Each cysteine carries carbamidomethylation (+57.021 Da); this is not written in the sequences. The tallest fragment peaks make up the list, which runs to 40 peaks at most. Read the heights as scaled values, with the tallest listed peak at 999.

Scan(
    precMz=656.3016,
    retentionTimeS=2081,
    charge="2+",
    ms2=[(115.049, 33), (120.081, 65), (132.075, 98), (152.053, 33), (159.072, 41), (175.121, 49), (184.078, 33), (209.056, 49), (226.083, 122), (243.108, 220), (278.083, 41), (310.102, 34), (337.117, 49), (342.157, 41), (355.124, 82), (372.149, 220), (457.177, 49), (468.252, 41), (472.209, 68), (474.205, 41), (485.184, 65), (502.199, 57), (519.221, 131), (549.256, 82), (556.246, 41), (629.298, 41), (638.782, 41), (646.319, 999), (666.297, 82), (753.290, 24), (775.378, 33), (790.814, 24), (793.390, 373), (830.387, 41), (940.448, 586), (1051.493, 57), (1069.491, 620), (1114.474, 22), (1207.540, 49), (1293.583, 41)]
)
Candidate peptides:
* NQEFFPGTTDR | 99%
Mods: none | Formula: C57H82N16O20 | Calculated monoisotopic mass: 1310.5891 Da | Share of listed intensity explained: 79% | Observed mass: 1310.589 Da | Residues the ladder does not order: N1-Q2, G7-D10
Matched peaks: 175.12 [y1] | 549.26 [y5] | 646.32 [y6] | 793.39 [y7] | 940.45 [y8] | 1069.49 [y9] | 243.11 [b2] | 372.15 [b3] | 519.22 [b4] | 666.30 [b5] | 629.30 [y6-NH3] | 775.38 [y7-H2O] | 1051.49 [y9-H2O] | 226.08 [b2-NH3] | 355.12 [b3-NH3] | 502.20 [b4-NH3] | 120.08 [Imm-F]

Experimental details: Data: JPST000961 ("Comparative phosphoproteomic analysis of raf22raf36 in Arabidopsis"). In terms of species, the sample is from Arabidopsis thaliana. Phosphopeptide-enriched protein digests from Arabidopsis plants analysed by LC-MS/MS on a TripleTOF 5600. Digest: trypsin. Measured on TripleTOF 5600.